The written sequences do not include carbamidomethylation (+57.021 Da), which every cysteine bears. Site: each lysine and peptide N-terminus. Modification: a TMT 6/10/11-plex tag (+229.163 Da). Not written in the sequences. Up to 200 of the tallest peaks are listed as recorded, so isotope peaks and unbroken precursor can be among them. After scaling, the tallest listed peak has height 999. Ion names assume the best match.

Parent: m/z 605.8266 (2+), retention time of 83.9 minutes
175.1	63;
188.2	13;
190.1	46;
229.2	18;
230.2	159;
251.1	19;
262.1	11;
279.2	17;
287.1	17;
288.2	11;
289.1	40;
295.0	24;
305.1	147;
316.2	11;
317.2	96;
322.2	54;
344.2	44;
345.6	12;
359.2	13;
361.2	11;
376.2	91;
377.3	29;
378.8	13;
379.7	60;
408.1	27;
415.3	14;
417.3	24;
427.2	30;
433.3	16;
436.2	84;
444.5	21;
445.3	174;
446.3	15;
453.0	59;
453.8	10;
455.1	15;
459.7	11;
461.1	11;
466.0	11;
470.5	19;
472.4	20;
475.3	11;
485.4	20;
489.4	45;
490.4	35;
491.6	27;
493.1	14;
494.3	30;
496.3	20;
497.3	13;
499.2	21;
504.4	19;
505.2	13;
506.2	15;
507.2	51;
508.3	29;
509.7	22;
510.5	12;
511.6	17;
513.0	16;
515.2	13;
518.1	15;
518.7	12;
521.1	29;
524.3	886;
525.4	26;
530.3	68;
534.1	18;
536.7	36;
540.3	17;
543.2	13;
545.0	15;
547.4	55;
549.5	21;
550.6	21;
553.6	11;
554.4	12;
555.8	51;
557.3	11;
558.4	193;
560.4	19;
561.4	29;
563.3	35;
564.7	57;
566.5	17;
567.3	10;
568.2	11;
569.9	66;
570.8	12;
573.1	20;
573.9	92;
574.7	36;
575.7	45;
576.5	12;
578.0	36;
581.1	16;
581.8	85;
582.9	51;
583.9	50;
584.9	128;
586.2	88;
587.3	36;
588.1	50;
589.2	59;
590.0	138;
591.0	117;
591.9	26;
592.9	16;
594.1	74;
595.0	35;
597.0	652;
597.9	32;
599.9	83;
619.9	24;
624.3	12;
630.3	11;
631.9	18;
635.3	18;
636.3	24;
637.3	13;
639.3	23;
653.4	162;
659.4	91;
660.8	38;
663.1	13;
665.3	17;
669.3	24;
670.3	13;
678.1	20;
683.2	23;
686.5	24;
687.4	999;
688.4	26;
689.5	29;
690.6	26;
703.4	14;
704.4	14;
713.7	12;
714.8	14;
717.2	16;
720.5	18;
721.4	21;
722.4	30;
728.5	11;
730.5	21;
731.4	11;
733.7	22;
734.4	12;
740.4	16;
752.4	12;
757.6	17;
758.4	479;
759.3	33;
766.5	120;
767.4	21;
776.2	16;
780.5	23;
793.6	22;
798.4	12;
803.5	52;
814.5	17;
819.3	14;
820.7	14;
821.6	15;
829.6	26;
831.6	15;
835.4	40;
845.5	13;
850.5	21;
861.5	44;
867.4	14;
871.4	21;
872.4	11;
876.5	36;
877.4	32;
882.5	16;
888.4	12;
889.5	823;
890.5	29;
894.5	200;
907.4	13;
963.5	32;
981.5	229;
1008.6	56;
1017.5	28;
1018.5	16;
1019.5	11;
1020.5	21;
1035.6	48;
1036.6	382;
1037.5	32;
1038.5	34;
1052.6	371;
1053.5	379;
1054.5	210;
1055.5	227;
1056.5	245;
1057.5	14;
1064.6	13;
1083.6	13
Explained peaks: y1 +R (175.1), y2 +F (322.2), y4 +AM (524.3), y5 +E (653.4), y6 +I (766.5), y7 +Q (894.5), b1 +S (317.2), b2 +Q (445.3), b3 +I (558.4), b4 +E (687.4), b5 +A (758.4), b6 +M (889.5), b7 +F (1036.6), y2-NH3 (305.1), y3-NH3 (436.2), y4-NH3 (507.2), y5-NH3 (636.3), y7-H2O (876.5), b2-H2O (427.2), b6-H2O (871.4), a2 (417.3), a3 (530.3), a4 (659.4), precursor-H2O^2+ (597.0), b2 isotope (446.3), y4 isotope (525.4), b4 isotope (688.4), b5 isotope (759.3), y6 isotope (767.4), b6-H2O isotope (872.4), b6 isotope (890.5), b7 isotope (1037.5)
Possible peptides:
* SQIEAMFR - high
Mods: only the fixed ones
Molecular formula: C50[13C]4H88N13[15N]O15S
Theoretical neutral mass: 1209.6379 Da
Precursor error: +0.6 ppm
Bond coverage: 7 of 7
Protein's organism: Homo sapiens
Observed mass: 1209.639 Da
Order taken from the database: none

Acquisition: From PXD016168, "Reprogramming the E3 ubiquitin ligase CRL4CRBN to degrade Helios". The sample material stems from Homo sapiens. The sample: run type: fraction series; strain: Jurkat; material: cells; health: T-cell acute lymphoblastic leukemia cell line; time: 4 hours; tmt channels: vehicle (DMSO) x3, ALV1 1 µM, ALV2 1 µM; fraction: 9. Cleavage enzyme: trypsin. Peptides were fragmented with CID and the spectra were recorded on Orbitrap Fusion Lumos. Fragment m/z values are accurate only to about 0.5.